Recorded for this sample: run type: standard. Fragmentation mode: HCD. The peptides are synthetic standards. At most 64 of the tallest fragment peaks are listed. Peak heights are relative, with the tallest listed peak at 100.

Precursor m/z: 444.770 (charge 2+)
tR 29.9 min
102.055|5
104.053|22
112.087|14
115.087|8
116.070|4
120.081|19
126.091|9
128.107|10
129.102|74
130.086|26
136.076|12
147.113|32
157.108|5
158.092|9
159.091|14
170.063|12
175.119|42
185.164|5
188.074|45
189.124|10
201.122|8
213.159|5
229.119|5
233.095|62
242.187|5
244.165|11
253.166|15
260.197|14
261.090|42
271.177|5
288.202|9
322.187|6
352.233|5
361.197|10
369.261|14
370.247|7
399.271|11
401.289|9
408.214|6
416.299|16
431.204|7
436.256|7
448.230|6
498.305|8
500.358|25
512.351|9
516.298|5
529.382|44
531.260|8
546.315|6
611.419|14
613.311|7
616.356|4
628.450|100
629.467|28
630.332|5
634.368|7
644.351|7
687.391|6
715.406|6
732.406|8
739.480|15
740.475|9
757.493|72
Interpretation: MEVIRLK (secure, 99%)
Mods: none
Formula: C39H73N11O10S
Monoisotopic mass: 887.5263 Da
Intensity explained: 60%
Measured neutral mass: 887.525 Da
Identified fragments: {"102.055": "immonium E", "104.053": "immonium M", "112.087": "immonium R-NH3", "129.102": "y1-H2O", "130.086": "y1-NH3", "147.113": "y1", "185.164": "int. VI-CO", "201.122": "int. EV-CO", "213.159": "int. VI", "229.119": "int. EV", "233.095": "a2", "242.187": "y2-H2O", "260.197": "y2", "261.090": "b2", "369.261": "int. VIR", "370.247": "y6-H2O++", "399.271": "y3-NH3", "416.299": "y3", "436.256": "p-NH3++", "498.305": "int. EVIR", "512.351": "y4-NH3", "529.382": "y4", "611.419": "y5-NH3", "628.450": "y5", "739.480": "y6-H2O", "757.493": "y6"}